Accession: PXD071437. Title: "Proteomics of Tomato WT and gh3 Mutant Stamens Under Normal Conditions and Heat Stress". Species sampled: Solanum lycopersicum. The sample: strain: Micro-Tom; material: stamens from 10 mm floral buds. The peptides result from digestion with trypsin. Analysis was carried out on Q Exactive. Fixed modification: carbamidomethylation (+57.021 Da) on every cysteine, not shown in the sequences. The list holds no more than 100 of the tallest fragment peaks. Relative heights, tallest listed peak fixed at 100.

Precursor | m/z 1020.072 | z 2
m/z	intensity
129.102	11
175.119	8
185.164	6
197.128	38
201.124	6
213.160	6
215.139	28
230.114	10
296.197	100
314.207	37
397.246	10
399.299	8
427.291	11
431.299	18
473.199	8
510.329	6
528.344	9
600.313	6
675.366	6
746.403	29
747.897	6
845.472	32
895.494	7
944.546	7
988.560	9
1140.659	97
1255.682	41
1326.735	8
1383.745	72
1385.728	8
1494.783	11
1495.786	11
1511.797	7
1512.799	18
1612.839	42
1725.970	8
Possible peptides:
* ITVITQGADPVVVAEDGKVK (confidence 0.99)
Modified residues: none
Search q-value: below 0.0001
Measured neutral mass: 2038.129 Da
Order not fixed by the main ion series: I1-T2, P10-V11, E15-D16, G17-K20
Explained peaks: 296.197 is b3-H2O, 1140.659 is y11, 1383.745 is y14, 1612.839 is y16, 1255.682 is y12, 197.128 is b2-H2O, 314.207 is b3, 845.472 is y8, 746.403 is y7, 215.139 is b2, 431.299 is y4, 427.291 is b4, 1495.786 is y15-NH3 isotope, 129.102 is y1-H2O, 1494.783 is y15-NH3, 230.114 is int(TQ), 528.344 is b5, 1326.735 is y13, 399.299 is a4, 1511.797 is y15, 944.546 is y9, 201.124 is int(TV), 675.366 is y6, 747.897 is y15-NH3++, 510.329 is b5-H2O, 185.164 is int(VI-CO), 213.160 is int(VI)